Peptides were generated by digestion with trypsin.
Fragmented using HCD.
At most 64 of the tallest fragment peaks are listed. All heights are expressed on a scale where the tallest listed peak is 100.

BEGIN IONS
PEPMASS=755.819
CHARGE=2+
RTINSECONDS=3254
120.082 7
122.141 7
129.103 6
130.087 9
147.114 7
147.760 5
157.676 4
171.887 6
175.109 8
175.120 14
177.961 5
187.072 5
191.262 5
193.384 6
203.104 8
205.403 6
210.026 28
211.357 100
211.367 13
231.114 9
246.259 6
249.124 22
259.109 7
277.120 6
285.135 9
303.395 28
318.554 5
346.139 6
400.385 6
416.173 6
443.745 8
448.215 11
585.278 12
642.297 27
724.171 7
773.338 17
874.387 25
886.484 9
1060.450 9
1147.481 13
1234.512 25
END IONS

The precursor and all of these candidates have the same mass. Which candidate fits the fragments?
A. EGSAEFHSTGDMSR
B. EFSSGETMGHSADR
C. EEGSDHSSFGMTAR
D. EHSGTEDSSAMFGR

B, sequence EFSSGETMGHSADR. Totals of matched b and y ions: 2 for A, 10 for B, 1 for C and 1 for D.

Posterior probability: 0.99
Labelled peaks: y1 175.120; y4 448.215; y5 585.278; y6 642.297; y7 773.338; y8 874.387; y10 1060.450; y11 1147.481; y12 1234.512; b2 277.120; b2-H2O 259.109; b3-H2O 346.139; a2 249.124; imm F 120.082